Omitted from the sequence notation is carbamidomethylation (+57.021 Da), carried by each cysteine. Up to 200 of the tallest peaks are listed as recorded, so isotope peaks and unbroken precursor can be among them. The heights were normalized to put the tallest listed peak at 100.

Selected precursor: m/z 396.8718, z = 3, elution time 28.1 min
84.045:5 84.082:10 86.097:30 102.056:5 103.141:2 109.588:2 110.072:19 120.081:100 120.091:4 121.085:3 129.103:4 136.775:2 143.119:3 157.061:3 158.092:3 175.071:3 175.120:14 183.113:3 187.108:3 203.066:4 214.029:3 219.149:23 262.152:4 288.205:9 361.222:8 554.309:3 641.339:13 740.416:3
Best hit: FVSDVSHELR 0.99
Modifications: none | Formula: C52H81N15O17 | Share of listed intensity explained: 83% | Bond coverage: 5 of 9 | Stretches of unproven order: F1-D4, H7-E8
Peak labels: imm. E-H2O at 84.045; imm. L/I at 86.097; imm. E at 102.056; imm. H at 110.072; imm. F at 120.081; imm. F 13C at 121.085; y1-NH3 at 158.092; int SD-CO at 175.071; y1 at 175.120; int VS at 187.108; int SD at 203.066; a2 at 219.149; y2 at 288.205; y4 at 554.309; y5 at 641.339; y6 at 740.416

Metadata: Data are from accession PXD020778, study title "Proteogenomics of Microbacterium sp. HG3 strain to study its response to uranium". The sample originates from Microbacterium sp. Sample conditions: strain: HG3. Protease used: trypsin. MS/MS acquired on Q Exactive HF.